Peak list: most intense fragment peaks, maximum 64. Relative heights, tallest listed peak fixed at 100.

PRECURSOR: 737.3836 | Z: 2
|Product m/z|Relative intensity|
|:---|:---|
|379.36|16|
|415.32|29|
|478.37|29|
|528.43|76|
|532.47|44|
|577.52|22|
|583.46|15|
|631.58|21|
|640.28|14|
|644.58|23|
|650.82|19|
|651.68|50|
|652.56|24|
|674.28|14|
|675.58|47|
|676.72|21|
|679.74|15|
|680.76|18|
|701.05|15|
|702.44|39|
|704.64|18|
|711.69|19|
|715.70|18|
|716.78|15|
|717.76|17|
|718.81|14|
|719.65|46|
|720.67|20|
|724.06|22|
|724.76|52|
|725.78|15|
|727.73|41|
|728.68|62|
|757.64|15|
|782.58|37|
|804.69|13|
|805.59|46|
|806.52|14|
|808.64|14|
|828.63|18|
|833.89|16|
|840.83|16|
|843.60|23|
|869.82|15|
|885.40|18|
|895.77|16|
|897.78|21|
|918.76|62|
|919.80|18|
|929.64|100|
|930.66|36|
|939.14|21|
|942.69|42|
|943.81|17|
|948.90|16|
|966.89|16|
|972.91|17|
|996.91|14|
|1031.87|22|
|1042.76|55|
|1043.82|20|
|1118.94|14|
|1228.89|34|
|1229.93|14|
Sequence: [-17.0265]-QADIDGFLVGGASLK (confidence 0.90)
Modifications: cyclisation to pyroglutamate on the N-terminus | Molecular formula: C66H104N16O22 | Calculated monoisotopic mass: 1472.7511 Da | Precursor mass error: +1.0 ppm | Bond coverage: 4 of 14 | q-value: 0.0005 | Order not shown by the fragments: Q1-D5, F7-L8, G10-K15
Fragment ions: prec-H2O^2 728.68; y6 532.47; b9 942.69; b8 843.60; y7 631.58; b9+i 943.81; y10 948.90; b6 583.46

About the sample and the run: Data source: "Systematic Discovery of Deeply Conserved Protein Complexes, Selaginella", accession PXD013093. The sample derives from Selaginella moellendorffii. The sample: run type: fraction series; material: green tissue; extract: native protein extract, size exclusion chromatography; fraction: SEC fraction 26. Protease: trypsin. Run on Orbitrap Fusion Lumos. Expect fragment mass errors of up to 0.5 m/z.